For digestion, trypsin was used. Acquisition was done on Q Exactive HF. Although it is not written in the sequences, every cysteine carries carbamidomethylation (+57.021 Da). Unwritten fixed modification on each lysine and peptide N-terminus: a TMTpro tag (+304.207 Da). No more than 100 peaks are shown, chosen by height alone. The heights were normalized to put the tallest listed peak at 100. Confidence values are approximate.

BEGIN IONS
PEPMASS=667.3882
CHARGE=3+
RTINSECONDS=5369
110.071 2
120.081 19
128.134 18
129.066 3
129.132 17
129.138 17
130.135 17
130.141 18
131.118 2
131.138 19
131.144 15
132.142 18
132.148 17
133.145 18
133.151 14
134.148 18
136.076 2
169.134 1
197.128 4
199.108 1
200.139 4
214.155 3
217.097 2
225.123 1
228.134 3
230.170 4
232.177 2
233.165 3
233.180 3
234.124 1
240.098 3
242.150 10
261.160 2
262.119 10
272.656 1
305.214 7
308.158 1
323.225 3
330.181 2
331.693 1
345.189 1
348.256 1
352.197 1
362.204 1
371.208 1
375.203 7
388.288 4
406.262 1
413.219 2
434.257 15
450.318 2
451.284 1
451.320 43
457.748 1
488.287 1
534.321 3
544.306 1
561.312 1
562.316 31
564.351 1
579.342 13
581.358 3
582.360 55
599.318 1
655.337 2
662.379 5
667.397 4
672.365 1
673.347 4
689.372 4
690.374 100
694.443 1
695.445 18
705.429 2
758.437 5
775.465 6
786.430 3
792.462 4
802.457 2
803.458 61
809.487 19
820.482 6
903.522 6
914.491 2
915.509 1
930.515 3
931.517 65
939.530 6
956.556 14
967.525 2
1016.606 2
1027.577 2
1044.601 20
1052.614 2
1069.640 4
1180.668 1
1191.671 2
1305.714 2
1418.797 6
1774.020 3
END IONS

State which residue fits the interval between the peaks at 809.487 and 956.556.
They sit 147.069 apart, and that matches phenylalanine (F) (residue mass 147.068).

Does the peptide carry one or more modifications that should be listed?
Modifications to report: none.

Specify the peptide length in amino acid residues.
Residues: 11.

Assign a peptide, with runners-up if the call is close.
EQQLQIFNLMK (99%)

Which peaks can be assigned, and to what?
690.37 = b3, 931.52 = b5, 803.46 = b4, 582.36 = y2, 451.32 = y1, 562.32 = b2, 1044.60 = b6, 131.14 = reporter, 120.08 = imm. F, 809.49 = y4, 132.14 = reporter, 134.15 = reporter, 128.13 = reporter, 695.45 = y3, 130.14 = reporter, 133.15 = reporter, 130.14 = reporter, 132.15 = reporter, 129.13 = reporter, 129.14 = reporter, 131.14 = reporter, 434.26 = b1, 956.56 = y5, 133.15 = reporter, 242.15 = internal QL, 262.12 = internal FN, 305.21 = cleaved tag, 375.20 = internal IFN, 1418.80 = b9, 939.53 = y5-NH3, 903.52 = a5, 775.47 = a4, 662.38 = a3, 792.46 = y4-NH3, 200.14 = internal NL-CO, 1069.64 = y6, 673.35 = b3-NH3, 214.16 = internal QL-CO, 786.43 = b4-NH3, 534.32 = a2, 233.17 = internal IF-CO, 228.13 = internal NL, 1052.61 = y6-NH3, 1191.67 = b7, 914.49 = b5-NH3, 261.16 = internal IF, 1027.58 = b6-NH3, 1305.71 = b8, 1016.61 = a6, 488.29 = internal IFNL, 406.26 = a1, 234.12 = internal FN-CO, 672.37 = b3-H2O, 544.31 = b2-H2O, 1180.67 = y7-NH3, 564.35 = y2-H2O